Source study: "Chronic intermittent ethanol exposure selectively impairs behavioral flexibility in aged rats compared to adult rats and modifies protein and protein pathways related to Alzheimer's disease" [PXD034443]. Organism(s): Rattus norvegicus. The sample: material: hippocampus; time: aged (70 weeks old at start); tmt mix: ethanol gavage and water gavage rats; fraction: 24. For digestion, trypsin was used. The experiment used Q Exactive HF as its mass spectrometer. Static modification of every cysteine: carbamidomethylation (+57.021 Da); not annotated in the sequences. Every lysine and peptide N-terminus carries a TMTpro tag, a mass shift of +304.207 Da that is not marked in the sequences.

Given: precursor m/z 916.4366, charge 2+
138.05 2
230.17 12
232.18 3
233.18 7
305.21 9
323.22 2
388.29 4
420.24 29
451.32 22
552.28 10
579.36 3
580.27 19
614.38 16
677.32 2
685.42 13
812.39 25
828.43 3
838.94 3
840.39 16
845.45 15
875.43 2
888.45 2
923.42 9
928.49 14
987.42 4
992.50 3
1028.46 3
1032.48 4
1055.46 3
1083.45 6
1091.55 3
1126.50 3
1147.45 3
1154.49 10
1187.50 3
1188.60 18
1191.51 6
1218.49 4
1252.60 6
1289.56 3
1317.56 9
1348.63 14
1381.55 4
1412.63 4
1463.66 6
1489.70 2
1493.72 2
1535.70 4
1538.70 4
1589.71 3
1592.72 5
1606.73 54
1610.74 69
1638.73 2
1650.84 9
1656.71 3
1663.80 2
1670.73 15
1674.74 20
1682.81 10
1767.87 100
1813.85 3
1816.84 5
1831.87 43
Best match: DCPYM[Oxidation]CAYK (confidence 0.99)
Modified residues: oxidation on M5
Formula: C67[13C]14H124N14[15N]4O23S3
Calculated monoisotopic mass: 1830.8600 Da
Share of listed intensity explained: 46%
Protein match: Phosphatidylinositol transfer protein alpha isoform (Pitpna, P16446)
Order not shown by the fragments: none
Fragment assignments:
whole tag	305.21
b1	420.24
y1	451.32
a2	552.28
b2	580.27
y2	614.38
b3	677.32
y3	685.42
a4	812.39
y4-NH3	828.43
b4	840.39
y4	845.45
b5-CH4SO	923.42
y5-CH4SO	928.49
b5	987.42
b6-CH4SO	1083.45
y6-CH4SO	1091.55
b6	1147.45
b7-CH4SO	1154.49
y7-CH4SO	1188.60
b7	1218.49
y7	1252.60
b8-CH4SO	1317.56
y8-CH4SO	1348.63
b8	1381.55
y8	1412.63
precursor	1831.87